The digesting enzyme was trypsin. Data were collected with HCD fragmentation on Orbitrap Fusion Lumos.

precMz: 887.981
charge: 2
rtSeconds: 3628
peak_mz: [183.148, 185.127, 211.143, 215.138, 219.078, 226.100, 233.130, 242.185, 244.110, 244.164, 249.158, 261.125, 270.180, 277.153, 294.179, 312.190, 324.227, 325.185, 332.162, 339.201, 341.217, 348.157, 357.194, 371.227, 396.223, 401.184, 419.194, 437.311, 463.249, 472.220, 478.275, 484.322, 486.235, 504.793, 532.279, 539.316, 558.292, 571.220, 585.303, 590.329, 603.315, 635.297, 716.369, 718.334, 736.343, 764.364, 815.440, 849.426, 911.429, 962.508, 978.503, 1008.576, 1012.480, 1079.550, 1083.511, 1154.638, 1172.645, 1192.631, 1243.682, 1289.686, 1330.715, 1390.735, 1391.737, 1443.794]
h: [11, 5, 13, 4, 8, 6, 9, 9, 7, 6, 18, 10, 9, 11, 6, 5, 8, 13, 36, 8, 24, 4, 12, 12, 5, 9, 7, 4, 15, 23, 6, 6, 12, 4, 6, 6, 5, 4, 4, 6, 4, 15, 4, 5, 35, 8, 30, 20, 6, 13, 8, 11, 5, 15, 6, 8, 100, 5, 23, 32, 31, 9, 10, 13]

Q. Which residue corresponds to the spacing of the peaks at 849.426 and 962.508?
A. The gap is 113.082, which matches leucine or isoleucine (L/I), residue mass 113.084.

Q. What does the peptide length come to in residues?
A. Peptide length = 18 residues.

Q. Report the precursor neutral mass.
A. Take the m/z, subtract 1.00728, multiply what remains by 2, and you get 1773.947 Da.

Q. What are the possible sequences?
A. LAM[Oxidation]LSAPLLITGDTGTGK
Posterior probability: 99%

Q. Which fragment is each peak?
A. y5 = 463.249, y7 +GD = 635.297, y8 +T = 736.343, y9 +I = 849.426, y10 +L = 962.508, y12 +PL = 1172.645, y13 +A = 1243.682, y14 +S = 1330.715, y15 +L = 1443.794, b2 +LA = 185.127, b3 +M[Oxidation] = 332.162, b5 +LS = 532.279, b6 +A = 603.315, y8-H2O = 718.334, y12-H2O = 1154.638, b6-CH4SO = 539.316, b6-H2O = 585.303, PL-CO internal = 183.148, PL internal = 211.143, IT internal = 215.138, AM[Oxidation] internal = 219.078, M[Oxidation]L-CO internal = 233.130, M[Oxidation]L internal = 261.125, PLL internal = 324.227, M[Oxidation]LS internal = 348.157, AM[Oxidation]LS internal = 419.194, PLLI internal = 437.311

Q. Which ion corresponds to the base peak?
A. m/z 1172.645 = y12; the last 12 residues (PLLITGDTGTGK), charge 1+.

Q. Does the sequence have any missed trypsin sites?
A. Count: 0.

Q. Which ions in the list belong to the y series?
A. y5, y7, y8, y9, y10, y12, y13, y14 and y15.